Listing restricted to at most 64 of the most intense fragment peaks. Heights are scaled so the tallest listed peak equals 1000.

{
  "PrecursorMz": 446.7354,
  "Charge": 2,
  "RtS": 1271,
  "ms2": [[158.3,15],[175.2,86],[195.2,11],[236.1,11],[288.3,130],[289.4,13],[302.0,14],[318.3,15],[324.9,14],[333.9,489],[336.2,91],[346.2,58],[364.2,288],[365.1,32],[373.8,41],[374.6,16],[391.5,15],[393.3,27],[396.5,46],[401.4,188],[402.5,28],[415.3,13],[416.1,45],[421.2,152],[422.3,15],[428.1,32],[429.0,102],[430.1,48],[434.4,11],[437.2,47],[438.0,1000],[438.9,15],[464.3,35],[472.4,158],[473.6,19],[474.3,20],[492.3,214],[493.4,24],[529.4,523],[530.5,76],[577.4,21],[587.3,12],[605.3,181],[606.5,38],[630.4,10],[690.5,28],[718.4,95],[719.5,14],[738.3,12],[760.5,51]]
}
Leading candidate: (pyro)-QDHGALIR
Posterior probability: 99%
Calculated monoisotopic mass: 891.4563 Da | Precursor mass error: -0.0 ppm | Matched intensity: 86% | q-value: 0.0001 | Precursor neutral mass: 891.456 Da | Residues whose order the peaks leave open: Q1-D2
Ion assignments:
y(1): 175.2
y(2): 288.3
y(3): 401.4
y(4): 472.4
y(5): 529.4
y(6)^2+: 333.9
b(3): 364.2
b(4): 421.2
b(5): 492.3
b(6): 605.3
b(7): 718.4
b(3)-18: 346.2
a(3): 336.2
a(4): 393.3
a(5): 464.3
a(6): 577.4
a(7): 690.5
prec-18^2+: 438.0
b(3) 13C: 365.1
y(3) 13C: 402.5
b(4) 13C: 422.3
y(4) 13C: 473.6
b(5) 13C: 493.4
y(5) 13C: 530.5
b(6) 13C: 606.5
b(7) 13C: 719.5

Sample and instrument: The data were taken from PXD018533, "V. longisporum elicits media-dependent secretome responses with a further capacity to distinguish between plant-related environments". The biological source of the sample is Verticillium longisporum. Supernatant proteins precipitated with TCA/acetone, separated by 12% SDS-PAGE, lanes cut into ten slices, in-gel trypsin digestion; C18 PepMap nano-LC with LTQ Velos Pro MS/MS; Proteome Discoverer Sequest/Mascot search, spectral counting. Recorded for this sample: strain: Vl43; material: culture supernatant (exoproteome); medium: simulated xylem medium; time: 4 days in test medium after 4 days pre-culture. Protein cleavage by trypsin. Fragmentation by CID; spectra measured on LTQ Orbitrap Velos. The fragment scans are low resolution (about ±0.5 m/z).